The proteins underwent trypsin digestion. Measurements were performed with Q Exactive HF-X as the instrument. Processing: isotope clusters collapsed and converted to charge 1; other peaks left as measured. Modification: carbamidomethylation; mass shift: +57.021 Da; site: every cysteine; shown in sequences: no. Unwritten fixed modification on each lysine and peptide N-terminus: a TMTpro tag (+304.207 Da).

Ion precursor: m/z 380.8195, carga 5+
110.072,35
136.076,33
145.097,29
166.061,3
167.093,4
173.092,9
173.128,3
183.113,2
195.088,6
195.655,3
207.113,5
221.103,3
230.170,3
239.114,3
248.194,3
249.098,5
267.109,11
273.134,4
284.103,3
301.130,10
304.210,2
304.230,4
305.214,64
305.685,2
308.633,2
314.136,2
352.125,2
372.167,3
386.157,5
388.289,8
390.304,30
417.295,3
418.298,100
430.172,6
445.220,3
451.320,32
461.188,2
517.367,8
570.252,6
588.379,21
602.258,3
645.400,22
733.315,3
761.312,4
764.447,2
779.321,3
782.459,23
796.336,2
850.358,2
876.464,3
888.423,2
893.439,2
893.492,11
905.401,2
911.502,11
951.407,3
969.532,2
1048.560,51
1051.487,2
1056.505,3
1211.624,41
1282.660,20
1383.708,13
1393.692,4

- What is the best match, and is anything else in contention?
  LVTAYHEHGHK
ID confidence: confident

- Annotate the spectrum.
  {"b1": 418.298, "cleaved tag": 305.214, "y6": 1048.560, "y7": 1211.624, "H immonium": 110.072, "Y immonium": 136.076, "y1": 451.320, "a1": 390.304, "TA-28 internal": 145.097, "y4": 782.459, "y3": 645.400, "y2": 588.379, "y8": 1282.660, "y9": 1383.708, "y5": 911.502, "HE internal": 267.109, "y5-18": 893.492, "YH internal": 301.130, "TA internal": 173.092, "b2": 517.367, "HG internal": 195.088, "YHE internal": 430.172, "HE-18 internal": 249.098, "YH-28 internal": 273.134, "HG-28 internal": 167.093, "HE-28 internal": 239.114, "AYH internal": 372.167, "HEHG internal": 461.188, "y4-18": 764.447}

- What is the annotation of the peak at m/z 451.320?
  At m/z 451.320: y1, corresponding to the last residue (K), charge 1+.

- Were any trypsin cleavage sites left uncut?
  Count: 0.

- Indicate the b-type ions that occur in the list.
  b1 and b2.